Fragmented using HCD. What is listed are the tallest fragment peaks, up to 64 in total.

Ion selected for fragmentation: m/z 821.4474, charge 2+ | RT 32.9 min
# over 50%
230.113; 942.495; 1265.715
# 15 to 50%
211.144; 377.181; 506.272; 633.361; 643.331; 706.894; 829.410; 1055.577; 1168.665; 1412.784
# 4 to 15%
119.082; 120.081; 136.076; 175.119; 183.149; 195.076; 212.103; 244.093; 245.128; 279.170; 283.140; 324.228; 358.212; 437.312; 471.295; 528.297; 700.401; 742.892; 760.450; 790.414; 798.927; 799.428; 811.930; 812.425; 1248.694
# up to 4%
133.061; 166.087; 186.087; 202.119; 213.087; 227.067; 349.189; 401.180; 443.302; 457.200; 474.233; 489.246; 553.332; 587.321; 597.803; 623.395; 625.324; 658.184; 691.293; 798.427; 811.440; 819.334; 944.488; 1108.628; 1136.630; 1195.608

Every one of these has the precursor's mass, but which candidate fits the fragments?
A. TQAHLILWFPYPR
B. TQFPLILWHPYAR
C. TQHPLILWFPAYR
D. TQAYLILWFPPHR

B, peptide TQFPLILWHPYAR. b and y ions matched: 4 for A, 18 for B, 6 for C and 5 for D.

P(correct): 0.99
Assigned peaks: 120.081 is imm. F; 136.076 is imm. Y; 175.119 is y1; 183.149 is int. PL-CO; 202.119 is a2; 211.144 is int. PL; 212.103 is b2-H2O; 213.087 is b2-NH3; 230.113 is b2; 245.128 is int. FP; 324.228 is int. PLI; 349.189 is a3; 358.212 is int. FPL; 377.181 is b3; 437.312 is int. PLIL; 471.295 is int. FPLI; 474.233 is b4; 489.246 is y4-NH3; 506.272 is y4; 528.297 is y8++; 587.321 is b5; 623.395 is int. PLILW; 633.361 is y10++; 643.331 is y5; 700.401 is b6; 706.894 is y11++; 760.450 is int. PLILWH; 829.410 is y6; 942.495 is y7; 1055.577 is y8; 1108.628 is a9; 1136.630 is b9; 1168.665 is y9; 1248.694 is y10-NH3; 1265.715 is y10; 1412.784 is y11